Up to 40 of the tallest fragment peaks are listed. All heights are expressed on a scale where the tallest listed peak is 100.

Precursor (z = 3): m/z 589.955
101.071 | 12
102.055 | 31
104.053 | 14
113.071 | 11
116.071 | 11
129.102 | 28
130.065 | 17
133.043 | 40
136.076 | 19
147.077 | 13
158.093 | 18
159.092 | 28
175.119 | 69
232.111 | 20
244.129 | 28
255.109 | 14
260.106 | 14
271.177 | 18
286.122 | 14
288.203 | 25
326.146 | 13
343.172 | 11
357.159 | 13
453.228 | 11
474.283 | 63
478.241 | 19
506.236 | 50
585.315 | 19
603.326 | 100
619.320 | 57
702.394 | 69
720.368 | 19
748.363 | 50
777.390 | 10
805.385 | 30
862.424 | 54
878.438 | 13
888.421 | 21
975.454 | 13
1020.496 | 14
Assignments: 102.055 is immonium E; 133.043 is immonium C(cam); 136.076 is immonium Y; 158.093 is y1-NH3; 159.092 is immonium W; 175.119 is y1; 232.111 is C(+57.02)V-CO internal; 255.109 is b2-NH3; 260.106 is C(+57.02)V internal; 271.177 is y2-NH3; 288.203 is y2; 326.146 is b3-NH3; 343.172 is b3; 474.283 is y3; 478.241 is a4; 506.236 is b4; 585.315 is y4-H2O; 603.326 is y4; 619.320 is b5; 702.394 is y5; 720.368 is a6; 748.363 is b6; 777.390 is a7; 805.385 is b7; 862.424 is y6; 888.421 is b8-H2O; 1020.496 is y8
Sequence: DRAYLEGTC(+57.02)VEWLR
Conf.: 0.99
Modified residues: carbamidomethylation on C9; Formula: C77H118N22O24S; Cleavages seen: 11 of 13

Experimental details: Species sampled: Homo sapiens. Ions fragmented via HCD.